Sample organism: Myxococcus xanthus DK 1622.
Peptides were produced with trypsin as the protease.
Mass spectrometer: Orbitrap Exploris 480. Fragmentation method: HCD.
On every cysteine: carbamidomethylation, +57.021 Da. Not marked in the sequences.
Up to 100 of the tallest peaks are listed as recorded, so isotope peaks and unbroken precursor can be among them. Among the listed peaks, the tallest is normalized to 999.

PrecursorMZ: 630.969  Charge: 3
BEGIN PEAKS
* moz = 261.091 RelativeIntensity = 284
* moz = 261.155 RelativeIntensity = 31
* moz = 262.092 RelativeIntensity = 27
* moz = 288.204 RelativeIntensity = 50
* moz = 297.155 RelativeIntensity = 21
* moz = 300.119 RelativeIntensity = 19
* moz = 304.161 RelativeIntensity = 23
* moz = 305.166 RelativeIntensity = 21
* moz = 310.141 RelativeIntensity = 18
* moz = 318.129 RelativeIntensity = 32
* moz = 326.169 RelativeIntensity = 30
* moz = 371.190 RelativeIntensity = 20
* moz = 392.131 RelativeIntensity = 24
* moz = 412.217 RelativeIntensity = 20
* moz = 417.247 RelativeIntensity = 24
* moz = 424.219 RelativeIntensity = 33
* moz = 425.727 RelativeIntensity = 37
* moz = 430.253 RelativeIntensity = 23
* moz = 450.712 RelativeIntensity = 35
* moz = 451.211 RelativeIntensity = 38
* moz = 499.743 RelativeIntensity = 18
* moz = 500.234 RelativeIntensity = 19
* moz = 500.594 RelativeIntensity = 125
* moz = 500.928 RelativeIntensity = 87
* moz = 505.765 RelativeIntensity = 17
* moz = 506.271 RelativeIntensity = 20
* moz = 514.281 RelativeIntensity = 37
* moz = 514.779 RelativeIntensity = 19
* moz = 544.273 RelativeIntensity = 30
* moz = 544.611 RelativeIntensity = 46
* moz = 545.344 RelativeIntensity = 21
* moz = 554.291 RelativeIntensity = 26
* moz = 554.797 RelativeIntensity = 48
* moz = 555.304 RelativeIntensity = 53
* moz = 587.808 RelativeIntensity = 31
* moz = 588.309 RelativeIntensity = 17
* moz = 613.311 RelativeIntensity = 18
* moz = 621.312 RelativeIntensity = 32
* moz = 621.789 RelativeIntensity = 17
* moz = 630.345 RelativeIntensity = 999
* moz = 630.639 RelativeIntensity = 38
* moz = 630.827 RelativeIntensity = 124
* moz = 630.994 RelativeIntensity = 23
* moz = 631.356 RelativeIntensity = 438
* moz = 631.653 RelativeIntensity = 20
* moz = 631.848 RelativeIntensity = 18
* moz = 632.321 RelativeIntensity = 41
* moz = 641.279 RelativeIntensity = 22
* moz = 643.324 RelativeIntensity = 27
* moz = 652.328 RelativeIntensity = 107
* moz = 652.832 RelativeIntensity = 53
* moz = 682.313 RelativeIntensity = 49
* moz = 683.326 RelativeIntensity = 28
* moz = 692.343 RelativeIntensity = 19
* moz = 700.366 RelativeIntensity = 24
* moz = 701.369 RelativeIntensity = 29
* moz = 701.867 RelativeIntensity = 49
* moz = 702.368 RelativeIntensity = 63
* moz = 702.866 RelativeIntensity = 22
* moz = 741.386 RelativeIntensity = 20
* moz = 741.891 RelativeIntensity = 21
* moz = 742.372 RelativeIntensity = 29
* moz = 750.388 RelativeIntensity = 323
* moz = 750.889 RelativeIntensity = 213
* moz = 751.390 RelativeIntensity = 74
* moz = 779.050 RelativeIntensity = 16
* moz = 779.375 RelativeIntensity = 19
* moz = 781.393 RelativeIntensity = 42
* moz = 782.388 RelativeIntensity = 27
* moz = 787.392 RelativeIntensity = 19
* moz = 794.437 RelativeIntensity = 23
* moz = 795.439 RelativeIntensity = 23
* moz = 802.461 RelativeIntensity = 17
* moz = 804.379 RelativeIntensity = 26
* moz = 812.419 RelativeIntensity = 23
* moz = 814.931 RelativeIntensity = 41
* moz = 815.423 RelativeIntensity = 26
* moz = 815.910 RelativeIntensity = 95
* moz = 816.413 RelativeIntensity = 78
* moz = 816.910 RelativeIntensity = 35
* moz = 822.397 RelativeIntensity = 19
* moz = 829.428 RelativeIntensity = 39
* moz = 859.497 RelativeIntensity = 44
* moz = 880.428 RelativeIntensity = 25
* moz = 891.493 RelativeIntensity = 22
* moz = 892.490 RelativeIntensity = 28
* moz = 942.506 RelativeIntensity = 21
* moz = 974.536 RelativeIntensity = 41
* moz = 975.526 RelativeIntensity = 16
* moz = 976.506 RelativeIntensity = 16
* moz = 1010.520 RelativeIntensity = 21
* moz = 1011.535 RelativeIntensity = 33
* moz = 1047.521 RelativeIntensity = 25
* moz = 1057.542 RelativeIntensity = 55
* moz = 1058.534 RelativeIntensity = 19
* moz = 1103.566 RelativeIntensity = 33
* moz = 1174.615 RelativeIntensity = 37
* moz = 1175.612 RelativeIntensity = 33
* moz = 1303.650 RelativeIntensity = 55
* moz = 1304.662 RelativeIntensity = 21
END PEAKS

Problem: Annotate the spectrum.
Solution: y2 at 288.204, y3 at 417.247, y4 at 545.344, y8 at 859.497, y8++ at 430.253, y9 at 974.536, y10 at 1103.566, y11 at 1174.615, y11++ at 587.808, y12 at 1303.650, y12++ at 652.328, y13++ at 701.867, y14++ at 750.388, y14+++ at 500.594, y15++ at 815.910, y15+++ at 544.273, y16++ at 880.428, b2 at 261.091, b3 at 392.131, y12-H2O++ at 643.324, y14-H2O++ at 741.386, internal PVE at 326.169, internal PVEAED at 641.279, b2 M+1 at 262.092, y14+++ M+1 at 500.928, y15+++ M+1 at 544.611, y11++ M+1 at 588.309, y12++ M+1 at 652.832, y13++ M+1 at 702.368, y13++ M+2 at 702.866, y14-H2O++ M+1 at 741.891, y14++ M+1 at 750.889, y14++ M+2 at 751.390, y15++ M+1 at 816.413, y15++ M+2 at 816.910, y11 M+1 at 1175.612, y12 M+1 at 1304.662

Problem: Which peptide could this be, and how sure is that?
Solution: MEMPVEAEDGGTVKEIR
Assignment confidence: 99%